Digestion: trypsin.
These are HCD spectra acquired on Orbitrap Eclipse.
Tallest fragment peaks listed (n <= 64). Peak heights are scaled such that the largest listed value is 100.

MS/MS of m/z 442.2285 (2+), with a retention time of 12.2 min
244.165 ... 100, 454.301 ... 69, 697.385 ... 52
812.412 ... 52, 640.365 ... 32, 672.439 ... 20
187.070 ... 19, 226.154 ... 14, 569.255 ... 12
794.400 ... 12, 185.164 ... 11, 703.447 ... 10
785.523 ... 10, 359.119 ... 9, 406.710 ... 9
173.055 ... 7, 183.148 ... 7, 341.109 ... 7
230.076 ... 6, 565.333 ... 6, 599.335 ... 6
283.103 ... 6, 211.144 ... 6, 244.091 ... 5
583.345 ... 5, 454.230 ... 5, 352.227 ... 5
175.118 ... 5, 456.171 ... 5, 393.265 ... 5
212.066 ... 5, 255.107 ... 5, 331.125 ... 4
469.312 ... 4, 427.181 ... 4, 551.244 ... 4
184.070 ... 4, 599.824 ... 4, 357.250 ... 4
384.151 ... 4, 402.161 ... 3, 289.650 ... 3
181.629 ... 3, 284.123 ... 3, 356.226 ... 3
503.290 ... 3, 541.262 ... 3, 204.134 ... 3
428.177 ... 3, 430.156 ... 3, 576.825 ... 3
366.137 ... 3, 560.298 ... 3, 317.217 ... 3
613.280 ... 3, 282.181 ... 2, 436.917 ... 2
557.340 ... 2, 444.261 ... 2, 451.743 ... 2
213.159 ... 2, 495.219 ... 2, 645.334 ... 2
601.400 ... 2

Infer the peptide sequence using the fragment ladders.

With m/z 442.2285 and charge 2+, the precursor has a neutral mass of 882.442 Da.

From the C-terminus, the y series, with water plus one proton (19.018) as its origin:
y2 244.165: +225.147 = perhaps K + P (order unknown)
y3 357.250: +113.085 = L/I
y4 454.301: +97.051 = P
y5 583.345: +129.044 = E
y6 640.365: +57.020 = G
y7 697.385: +57.020 = G
y8 812.412: +115.027 = maybe D
Step from the final y ion to the whole peptide (MH+): 71.04 = A

b fragments, read from the N-terminus, starting with one proton (1.007):
b? 187.070: +186.063 = perhaps W, or A + D, or E + G (order unknown)
b? 244.091: +57.021 = G
b? 430.156: +186.065 = perhaps W, or A + D, or E + G (order unknown)

What the steps support is A<115.027>GGEPL<225.147>; they leave the rest open. Read L as L or I.

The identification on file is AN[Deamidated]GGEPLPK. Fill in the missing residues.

Gap 115.027 -> N[Deamidated] (115.027)
Gap 225.147 -> PK (225.148)
Total: 882.445 Da calculated, 882.442 Da from the precursor.

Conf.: firm
Annotation: 244.165 -> y2 +PK, 357.250 -> y3 +L, 454.301 -> y4 +P, 583.345 -> y5 +E, 640.365 -> y6 +G, 697.385 -> y7 +G, 812.412 -> y8 +N[Deamidated], 406.710 -> y8 2+, 187.070 -> b2 +AN[Deamidated], 244.091 -> b3 +G, 430.156 -> b5 +GE, 226.154 -> y2-H2O, 565.333 -> y5-H2O, 794.400 -> y8-H2O, 283.103 -> b4-H2O, 402.161 -> a5, 173.055 -> internal-N[Deamidated]G, 183.148 -> internal-PL-CO, 211.144 -> internal-PL, 230.076 -> internal-N[Deamidated]GG, 284.123 -> internal-GEP, 359.119 -> internal-N[Deamidated]GGE